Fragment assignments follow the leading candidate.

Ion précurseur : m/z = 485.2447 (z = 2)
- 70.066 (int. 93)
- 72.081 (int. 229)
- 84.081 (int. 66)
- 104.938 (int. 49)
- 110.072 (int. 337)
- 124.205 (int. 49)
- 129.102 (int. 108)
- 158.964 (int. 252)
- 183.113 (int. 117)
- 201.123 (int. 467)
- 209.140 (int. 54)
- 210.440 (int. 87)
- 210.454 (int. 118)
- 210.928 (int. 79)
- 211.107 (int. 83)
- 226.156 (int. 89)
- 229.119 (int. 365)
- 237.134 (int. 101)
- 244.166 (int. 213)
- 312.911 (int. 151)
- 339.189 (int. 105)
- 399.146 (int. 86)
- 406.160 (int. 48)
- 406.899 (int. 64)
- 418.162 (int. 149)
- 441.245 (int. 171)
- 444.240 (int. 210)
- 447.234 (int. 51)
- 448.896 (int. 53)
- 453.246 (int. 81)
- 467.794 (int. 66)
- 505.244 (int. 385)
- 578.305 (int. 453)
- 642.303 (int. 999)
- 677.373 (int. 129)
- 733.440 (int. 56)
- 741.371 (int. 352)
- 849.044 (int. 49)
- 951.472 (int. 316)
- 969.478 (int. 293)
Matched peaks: 244.17 [y(2) +PK], 505.24 [y(5) +GGM(ox)], 642.30 [y(6) +H], 741.37 [y(7) +V], 229.12 [b(2) +EV], 129.10 [y(1)-H2O], 226.16 [y(2)-H2O], 441.25 [y(5)-CH4SO], 578.31 [y(6)-CH4SO], 677.37 [y(7)-CH4SO], 211.11 [b(2)-H2O], 447.23 [b(4)-H2O], 201.12 [a(2)], 453.25 [p-CH4SO 2+], 969.48 [p], 209.14 [internal VH-CO], 237.13 [internal VH], 399.15 [internal HGGM(ox)], 70.07 [imm P], 72.08 [imm V], 84.08 [imm K-NH3], 110.07 [imm H]
Ranked matches: {"EVVHGGM(ox)PK": "99%"}
Mods: oxidation on M7; Chemical formula: C41H68N12O13S; Error: -0.1 ppm; Matched intensity: 72%; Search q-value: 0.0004; Protein match: Thermosome subunit (ths, A0A2K5ANY4); Protein positions: 229-237; Neutral mass: 968.475 Da

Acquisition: Sampled organism(s): Candidatus Nitrosocaldus cavascurensis. Enzyme: trypsin. Instrument: Q Exactive HF. Fragment m/z values are singly charged equivalents where a charge could be assigned, and as recorded otherwise.